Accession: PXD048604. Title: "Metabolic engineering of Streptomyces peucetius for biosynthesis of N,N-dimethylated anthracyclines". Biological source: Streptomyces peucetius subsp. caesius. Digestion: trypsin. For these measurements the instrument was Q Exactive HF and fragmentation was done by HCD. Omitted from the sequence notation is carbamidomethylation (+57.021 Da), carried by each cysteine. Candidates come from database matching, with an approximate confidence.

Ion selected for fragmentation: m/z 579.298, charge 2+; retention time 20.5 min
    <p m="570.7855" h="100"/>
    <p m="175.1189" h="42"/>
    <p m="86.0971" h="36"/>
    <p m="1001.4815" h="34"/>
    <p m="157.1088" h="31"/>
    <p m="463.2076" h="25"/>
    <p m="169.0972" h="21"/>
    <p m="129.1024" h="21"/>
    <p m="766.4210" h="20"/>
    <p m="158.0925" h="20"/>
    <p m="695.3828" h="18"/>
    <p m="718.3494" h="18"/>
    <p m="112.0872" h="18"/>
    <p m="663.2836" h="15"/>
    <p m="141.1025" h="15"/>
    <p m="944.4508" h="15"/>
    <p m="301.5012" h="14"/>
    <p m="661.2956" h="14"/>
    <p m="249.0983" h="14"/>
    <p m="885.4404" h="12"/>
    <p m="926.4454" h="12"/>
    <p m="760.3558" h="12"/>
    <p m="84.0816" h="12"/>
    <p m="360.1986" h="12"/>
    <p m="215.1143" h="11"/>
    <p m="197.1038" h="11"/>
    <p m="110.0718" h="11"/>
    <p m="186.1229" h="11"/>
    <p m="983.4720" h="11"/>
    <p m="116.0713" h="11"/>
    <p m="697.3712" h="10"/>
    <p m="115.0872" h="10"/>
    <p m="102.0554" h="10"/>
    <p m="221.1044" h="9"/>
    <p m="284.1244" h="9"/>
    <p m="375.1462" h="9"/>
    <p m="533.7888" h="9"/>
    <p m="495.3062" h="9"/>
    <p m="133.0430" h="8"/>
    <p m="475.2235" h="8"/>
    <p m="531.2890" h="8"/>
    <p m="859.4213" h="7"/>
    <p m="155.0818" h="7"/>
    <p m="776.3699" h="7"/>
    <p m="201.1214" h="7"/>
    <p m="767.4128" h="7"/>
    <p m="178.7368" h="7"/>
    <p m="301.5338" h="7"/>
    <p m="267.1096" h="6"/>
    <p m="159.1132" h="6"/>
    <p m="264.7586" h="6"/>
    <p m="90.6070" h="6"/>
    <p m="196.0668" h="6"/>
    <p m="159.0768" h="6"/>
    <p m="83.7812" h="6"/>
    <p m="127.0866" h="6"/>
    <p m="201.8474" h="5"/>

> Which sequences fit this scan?
1. RGPAIAEACGR (99%)

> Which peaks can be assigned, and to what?
y1 +R (175.1189) | y4 +ACG (463.2076) | y6 +AE (663.2836) | y7 +I (776.3699) | y10 +GPA (1001.4815) | b5 (495.3062) | b7 +AE (695.3828) | b8 +A (766.4210) | b9 +C (926.4454) | b10 +G (983.4720) | y1-H2O (157.1088) | y1-NH3 (158.0925) | y2-NH3 (215.1143) | y3-NH3 (375.1462) | b2-NH3 (197.1038) | parent-NH3^2 (570.7855) | GP-CO internal (127.0866) | PA-CO internal (141.1025) | GP internal (155.0818) | PA internal (169.0972) | Imm-L/I (86.0971) | Imm-E (102.0554) | Imm-R-NH3 (112.0872) | Imm-C(cam) (133.0430)

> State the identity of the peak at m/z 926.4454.
m/z 926.4454: b9, the first 9 residues (RGPAIAEAC), charge 1+.